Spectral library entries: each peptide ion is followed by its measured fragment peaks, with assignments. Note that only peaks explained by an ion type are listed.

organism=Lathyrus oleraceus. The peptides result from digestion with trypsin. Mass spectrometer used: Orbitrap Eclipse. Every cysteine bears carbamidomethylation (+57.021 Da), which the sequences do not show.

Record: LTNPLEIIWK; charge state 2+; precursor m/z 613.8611
86.096	56	imm. L/I
87.055	18	imm. N
129.101	39	y1-H2O
130.085	15	y1-NH3
147.112	35	y1
159.091	14	imm. W
187.143	100	a2
197.127	47	b2-H2O
215.138	60	b2
311.171	49	b3-H2O
329.180	11	b3
333.192	62	y2
340.187	37	int(PLE)
446.274	42	y3
449.774	34	y7(2+)
453.270	59	int(PLEI)
559.357	22	y4
566.352	30	int(PLEII)
605.348	11	parent-NH3(2+)
688.401	39	y5
801.492	15	y6
898.537	68	y7
Reliability: almost certain, 99%

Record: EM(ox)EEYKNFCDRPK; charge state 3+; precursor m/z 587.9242
120.081	41	imm. F
129.102	84	y1-H2O
136.076	25	imm. Y
147.113	9	y1
213.087	24	b2-CH4SO
244.166	23	y2
259.075	78	b2-H2O
277.086	16	b2
292.166	25	int(YK)
388.118	31	b3-H2O
400.267	42	y3
411.700	15	y6(2+)
468.722	15	y7(2+)
515.294	45	y4
517.160	17	b4-H2O
524.253	13	y8-NH3(2+)
532.770	42	y8(2+)
581.922	9	parent-H2O(3+)
582.254	16	parent-NH3(3+)
605.789	16	y9-NH3(2+)
614.301	67	y9(2+)
658.299	13	y5-NH3
669.818	25	y10-H2O(2+)
670.312	31	y10-NH3(2+)
675.325	94	y5
678.823	27	y10(2+)
679.322	32	y10(2+)+i
734.339	40	y11-H2O(2+)
734.837	69	y11-NH3(2+)
743.344	74	y11(2+)
743.844	81	y11(2+)+i
808.338	15	b12(2+)
822.392	78	y6
919.409	26	y7-NH3
922.364	11	b7-H2O
936.435	100	y7
1064.527	16	y8
Reliability: almost certain, 99%

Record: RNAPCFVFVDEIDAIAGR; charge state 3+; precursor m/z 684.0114
120.080	67	imm. F
175.118	9	y1
217.081	6	int(DE-CO)
219.148	18	int(FV-CO)
232.140	12	y2
245.076	12	int(DE)
247.143	7	int(FV)
303.177	16	y3
342.188	9	b3
344.145	5	int(VDE)
362.171	11	int(FVD)
373.673	9	b6(2+)
416.262	15	y4
423.208	16	b7(2+)
487.299	43	y5
496.742	12	b8(2+)
599.272	33	b5
602.326	69	y6
715.410	40	y7
718.344	17	a6
746.341	73	b6
817.414	30	a7
826.446	8	y8-H2O
844.451	34	y8
845.410	100	b7
959.480	99	y9
964.485	16	a8
992.477	68	b8
1058.548	44	y10
1063.548	9	a9
1091.549	17	b9
1205.617	43	y11
1335.616	20	b11
Reliability: almost certain, 99%

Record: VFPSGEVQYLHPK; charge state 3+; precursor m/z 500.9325
110.071	7	imm. H
120.081	100	imm. F
129.102	16	y1-H2O
130.086	4	y1-NH3
136.075	10	imm. Y
147.113	9	y1
157.097	6	int(PS-CO)
185.092	8	int(PS)
187.072	4	int(GE)
219.149	44	a2
226.155	4	y2-H2O
244.166	26	y2
247.144	7	b2
274.104	4	int(SGE)
371.156	18	int(PSGE)
381.225	10	y3
414.214	8	int(YLH)
470.225	8	int(PSGEV)
494.310	5	y4
598.284	5	int(PSGEVQ)
627.829	23	y11(2+)
657.373	15	y5
768.406	8	y6-NH3
785.432	12	y6
884.500	8	y7
1013.537	3	y8
1070.566	14	y9
1157.597	19	y10
Reliability: almost certain, 99%

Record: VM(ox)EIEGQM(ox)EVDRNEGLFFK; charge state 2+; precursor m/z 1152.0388
120.080	27	imm. F
129.102	22	y1-H2O
147.112	32	y1
183.112	24	b2-CH4SO
247.111	57	b2
294.181	98	y2
312.155	30	b3-CH4SO
376.153	100	b3
441.250	97	y3
461.242	16	a4
489.238	30	b4
611.359	50	y5
618.278	16	b5
740.388	20	y6
843.397	23	y14(2+)
843.898	44	y14(2+)+i
1010.539	67	y8
1125.570	24	y9
1143.531	45	parent-NH3(2+)
1621.785	18	y14-CH4SO
Reliability: almost certain, 99%